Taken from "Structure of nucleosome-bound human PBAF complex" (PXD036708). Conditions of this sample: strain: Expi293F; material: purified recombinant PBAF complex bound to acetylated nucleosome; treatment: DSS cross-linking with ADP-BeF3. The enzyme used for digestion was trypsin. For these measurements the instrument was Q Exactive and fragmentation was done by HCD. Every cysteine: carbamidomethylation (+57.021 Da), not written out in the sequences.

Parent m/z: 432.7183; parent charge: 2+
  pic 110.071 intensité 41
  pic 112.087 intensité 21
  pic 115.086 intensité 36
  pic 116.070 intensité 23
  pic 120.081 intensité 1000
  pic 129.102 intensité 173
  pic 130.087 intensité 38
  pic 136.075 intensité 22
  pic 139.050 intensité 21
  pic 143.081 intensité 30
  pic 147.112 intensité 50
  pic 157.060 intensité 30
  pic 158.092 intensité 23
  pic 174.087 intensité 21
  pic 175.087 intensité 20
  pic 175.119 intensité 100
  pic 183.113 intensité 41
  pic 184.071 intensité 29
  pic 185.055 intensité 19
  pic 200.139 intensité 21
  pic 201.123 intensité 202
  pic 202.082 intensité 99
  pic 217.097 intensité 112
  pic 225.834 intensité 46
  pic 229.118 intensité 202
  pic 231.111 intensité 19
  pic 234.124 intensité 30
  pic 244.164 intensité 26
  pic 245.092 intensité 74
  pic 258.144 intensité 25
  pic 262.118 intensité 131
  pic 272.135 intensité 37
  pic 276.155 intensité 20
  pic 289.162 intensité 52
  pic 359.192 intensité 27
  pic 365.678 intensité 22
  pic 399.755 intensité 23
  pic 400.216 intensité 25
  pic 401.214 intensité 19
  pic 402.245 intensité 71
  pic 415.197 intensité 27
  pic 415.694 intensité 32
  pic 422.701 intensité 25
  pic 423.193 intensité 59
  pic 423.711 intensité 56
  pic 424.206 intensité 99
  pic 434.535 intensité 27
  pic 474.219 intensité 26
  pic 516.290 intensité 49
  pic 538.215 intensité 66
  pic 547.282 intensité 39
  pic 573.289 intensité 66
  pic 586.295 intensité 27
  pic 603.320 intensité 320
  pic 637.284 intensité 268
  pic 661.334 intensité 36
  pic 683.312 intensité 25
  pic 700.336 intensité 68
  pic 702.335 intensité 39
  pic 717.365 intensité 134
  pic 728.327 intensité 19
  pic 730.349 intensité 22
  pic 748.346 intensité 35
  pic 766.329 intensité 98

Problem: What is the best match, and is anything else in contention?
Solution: FNSNLNR, probability 99%

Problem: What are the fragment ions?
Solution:
175.119: y1 +R
289.162: y2 +N
402.245: y3 +L
516.290: y4 +N
603.320: y5 +S
717.365: y6 +N
262.118: b2 +FN
158.092: y1-NH3
272.135: y2-NH3
586.295: y5-NH3
700.336: y6-NH3
245.092: b2-NH3
234.124: a2
423.711: prec-H2O^2+
424.206: prec-NH3^2+
174.087: int. NS-CO
184.071: int. NS-H2O
202.082: int. NS
112.087: imm R-NH3
120.081: imm F

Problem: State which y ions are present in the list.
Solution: y1, y2, y3, y4, y5 and y6.

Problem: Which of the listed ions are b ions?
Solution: b2.